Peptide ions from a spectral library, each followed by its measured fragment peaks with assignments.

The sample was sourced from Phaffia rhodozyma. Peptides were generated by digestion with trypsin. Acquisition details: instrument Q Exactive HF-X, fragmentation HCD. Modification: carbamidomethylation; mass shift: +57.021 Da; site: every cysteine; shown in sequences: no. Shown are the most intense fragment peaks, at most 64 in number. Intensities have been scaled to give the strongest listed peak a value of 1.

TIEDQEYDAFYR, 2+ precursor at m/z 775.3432
110.072:0.05
120.080:0.03 (imm(F))
129.102:0.05
132.101:0.03
136.076:0.14 (imm(Y))
142.122:0.03
143.117:0.03
147.112:0.04
159.076:0.03 (int(DA-CO))
169.133:0.03
171.112:0.03
175.119:0.09 (y1)
181.096:0.03
187.071:0.02 (int(DA))
187.144:1.00 (a2)
187.153:0.03
187.157:0.03
199.108:0.04
203.139:0.05
215.139:0.29 (b2)
217.082:0.04
226.117:0.04
227.066:0.04
244.092:0.04 (int(DQ))
262.150:0.03
288.117:0.03
302.150:0.11
310.175:0.04
321.154:0.02 (y2-NH3)
338.182:0.05 (y2)
344.158:0.03
344.180:0.03 (b3)
355.125:0.05 (int(EDQ-H2O))
373.133:0.03 (int(EDQ))
380.142:0.03
440.248:0.02
445.204:0.03
463.214:0.03
485.250:0.06 (y3)
531.286:0.02
546.266:0.03
556.288:0.18 (y4)
560.235:0.04
563.318:0.07
578.245:0.15
649.279:0.06
657.315:0.03
668.331:0.03
671.316:0.11 (y5)
742.400:0.03
752.395:0.08
753.388:0.03
762.358:0.04
770.403:0.25
780.377:0.14
834.378:0.14 (y6)
963.419:0.13 (y7)
1074.453:0.05 (y8-NH3)
1091.481:0.07 (y8)
1206.504:0.11 (y9)
1208.495:0.03
1317.524:0.03
1318.529:0.05 (y10-NH3)
1335.544:0.20 (y10)
Chance of being right: 0.99

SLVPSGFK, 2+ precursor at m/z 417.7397
110.071:0.18
120.081:0.21 (imm(F))
123.117:0.11
129.102:0.27 (y1-H2O)
130.086:0.11 (y1-NH3)
136.076:0.51
143.118:0.06
145.097:0.11
147.113:0.26 (y1)
158.092:0.08
170.060:0.22
172.096:0.08
173.092:0.06
173.128:0.74 (a2)
175.119:0.24
186.087:0.08
187.144:1.00
199.181:0.07
201.113:0.05
201.123:0.59 (b2)
202.107:0.21
215.139:0.20
217.699:0.06
232.634:0.07
251.150:0.05
260.197:0.07
268.147:0.09 (y5++)
278.113:0.05
284.186:0.06
284.683:0.10
288.203:0.17
345.975:0.07
346.973:0.23
349.150:0.05
351.199:0.05 (y3)
351.222:0.12
351.553:0.08
361.186:0.12
365.218:0.07 (y7-H2O++)
379.208:0.15
383.100:0.22
384.735:0.09
387.067:0.05
389.181:0.08 (int(PSGF))
396.187:0.06
402.211:0.14
409.220:0.06
410.222:0.07
438.234:0.09 (y4)
445.277:0.06
446.280:0.07
478.301:0.06
508.251:0.16
535.287:0.61 (y5)
541.262:0.05
578.289:0.06
591.386:0.08
609.341:0.06
618.363:0.08
619.366:0.19
621.335:0.49
634.355:0.33 (y6)
662.423:0.09
664.348:0.09
Chance of being right: 0.98

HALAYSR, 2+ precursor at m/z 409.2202
110.072:0.55 (imm(H))
112.087:0.05 (imm(R-NH3))
129.102:0.16
131.081:0.05
136.076:0.16 (imm(Y))
141.102:0.05
147.113:0.06
158.092:0.08 (y1-NH3)
173.129:0.06
175.119:0.47 (y1)
199.180:0.07
221.103:0.08
223.155:0.09
225.627:0.05
234.632:0.16
237.123:0.81
239.113:0.10
249.098:0.08
251.150:0.11
262.152:0.05 (y2)
265.118:0.05
277.164:1.00
278.125:0.05
286.151:0.11
291.174:0.11
296.132:0.12
296.148:0.05
301.130:0.09
301.156:0.06
303.177:0.27
338.181:0.06
358.695:0.14
361.219:0.10
379.172:0.26
381.223:0.05
390.209:0.37
397.185:0.22
402.176:0.13
416.261:0.56
447.231:0.06
450.246:0.07
452.224:0.05
468.257:0.07
473.247:0.05
476.247:0.16
478.240:0.48 (y4-H2O)
491.257:0.68
496.251:0.30 (y4)
504.285:0.06
511.772:0.06
536.294:0.05
539.792:0.05
553.320:0.76
556.283:0.05 (b5)
584.278:0.17
591.278:0.06
591.325:0.05 (y5-H2O)
601.304:0.10
602.288:0.31
609.335:0.14 (y5)
619.315:0.15
716.384:0.05
718.378:0.06
831.466:0.05
Chance of being right: 0.95

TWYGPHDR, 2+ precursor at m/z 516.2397
110.072:0.47 (imm(H))
120.081:0.11
129.066:0.24
129.102:0.30
130.065:0.07
130.086:0.29
132.081:0.17
136.076:0.28 (imm(Y))
141.102:0.04
147.113:0.44
159.091:0.07 (imm(W))
166.098:0.04
175.119:0.28 (y1)
187.086:0.20
187.144:0.17
209.102:0.08
212.103:0.04
215.139:0.05
221.128:0.63
249.123:0.06
260.139:0.67 (a2)
260.196:0.14
262.632:0.05 (y4++)
284.172:0.05
285.135:0.05
288.134:0.45 (b2)
290.146:0.05 (y2)
291.143:0.06 (y5++)
315.130:0.08
324.130:0.05
368.171:0.06
372.675:0.10 (y6++)
386.167:0.05
386.181:0.14
388.209:0.16
391.711:0.84
401.197:0.04
409.712:0.13
445.089:0.04
452.189:0.06
457.196:0.09 (y7-NH3++)
459.292:0.10
459.711:0.10
465.247:0.10
478.703:0.08
523.226:0.20
524.262:0.15 (y4)
564.253:0.05 (y5-NH3)
572.247:0.04
574.320:0.12
581.279:0.56 (y5)
636.310:0.14
645.356:0.37
700.306:0.09
707.315:0.05
727.312:0.07 (y6-NH3)
744.342:1.00 (y6)
753.330:0.06
771.343:0.23
782.416:0.31
818.417:0.08
821.358:0.06
867.336:0.04
884.418:0.04
Chance of being right: 0.99

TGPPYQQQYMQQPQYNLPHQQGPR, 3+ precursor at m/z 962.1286
129.102:0.08
136.076:0.11 (imm(Y))
144.820:0.06
178.527:0.06
178.790:0.07
217.050:0.12
225.946:0.07
226.119:0.24 (int(QP))
226.322:0.06
240.097:0.06
256.128:0.07 (b3)
257.124:0.13 (int(QQ))
257.416:0.07
260.106:0.07 (int(MQ))
329.193:0.13 (y3)
389.181:0.10 (int(PYQ))
410.214:0.23 (y7++)
423.171:0.06 (int(QYM))
457.252:0.11 (y4)
478.015:0.06
486.234:0.11 (int(PPYQ))
498.233:0.08 (b5-H2O)
503.223:0.10 (int(PQYN))
516.245:0.09 (b5)
577.843:0.06
578.395:0.06
585.308:0.14 (y5)
599.281:0.06
616.306:0.09 (a6)
644.304:0.11 (b6)
674.822:0.06
700.345:0.06
717.865:0.47 (y12++)
742.350:0.06 (int(PPYQQQ))
772.888:0.09
773.387:0.18 (y13-NH3++)
819.422:1.00 (y7)
900.421:0.07 (b8)
904.096:0.16
905.413:0.13
909.432:0.36 (y22+++)
932.502:0.14 (y8)
944.427:0.07
1036.454:0.07
1046.551:0.22 (y9)
1057.503:0.07
1113.024:0.07
1164.514:0.09
1176.559:0.06 (y19-NH3++)
1179.346:0.08
1181.569:0.06
1209.614:0.17 (y10)
1292.571:0.14
1307.108:0.08 (b22++)
1315.113:0.14 (y21++)
1434.726:0.38 (y12)
1450.638:0.06 (b12)
1452.834:0.07
1604.961:0.09
1608.500:0.10
1609.286:0.06
2310.608:0.09
2312.260:0.06
2316.690:0.10
Chance of being right: 0.99